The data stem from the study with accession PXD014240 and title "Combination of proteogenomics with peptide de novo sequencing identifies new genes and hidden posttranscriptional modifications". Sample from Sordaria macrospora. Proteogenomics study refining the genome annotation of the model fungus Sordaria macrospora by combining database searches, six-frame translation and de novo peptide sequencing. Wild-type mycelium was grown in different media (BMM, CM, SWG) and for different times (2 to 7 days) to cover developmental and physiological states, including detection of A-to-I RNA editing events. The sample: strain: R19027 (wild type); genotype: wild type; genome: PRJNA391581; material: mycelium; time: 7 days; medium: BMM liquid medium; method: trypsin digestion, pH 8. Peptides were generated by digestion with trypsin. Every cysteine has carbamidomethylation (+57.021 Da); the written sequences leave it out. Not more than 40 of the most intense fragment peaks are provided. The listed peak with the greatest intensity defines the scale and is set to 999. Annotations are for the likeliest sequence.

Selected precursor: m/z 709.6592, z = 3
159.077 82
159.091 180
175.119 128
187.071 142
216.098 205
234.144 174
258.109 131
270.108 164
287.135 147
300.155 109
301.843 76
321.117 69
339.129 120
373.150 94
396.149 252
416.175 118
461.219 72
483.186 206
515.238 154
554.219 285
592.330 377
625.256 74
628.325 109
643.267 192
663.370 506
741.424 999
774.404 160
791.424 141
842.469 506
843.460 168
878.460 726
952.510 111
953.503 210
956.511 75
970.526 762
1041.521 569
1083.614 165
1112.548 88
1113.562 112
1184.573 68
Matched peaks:
234.144,y2 +SK
592.330,y6
663.370,y7 +A
791.424,y8 +Q
878.460,y9 +S
1041.521,y10 +Y
1112.548,y11 +A
270.108,b3 +[Gln->pyro-Glu]-QAS
643.267,b8
774.404,y8-NH3
339.129,b4-H2O
396.149,b5-H2O
483.186,b6-H2O
554.219,b7-H2O
625.256,b8-H2O
159.077,int(AS)
187.071,int(DA)
216.098,int(SQ)
258.109,int(DAA)
287.135,int(SQA)
373.150,int(AWD)
159.091,immonium W
Match: [Gln->pyro-Glu]-QASSGSAAWDAAYSQASSALSK (high)
Modifications: cyclisation to pyroglutamate on the N-terminus | Error: +0.2 ppm | Explained intensity: 56% | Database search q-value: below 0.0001 | From protein: Beta-glucosidase cel3A (SMACR_05638, A0A8S8ZIP8) | Taxon: Sordaria macrospora | Stretches of unproven order: Q1-S3, S4-A8, W9-A11, S17-L20, S21-K22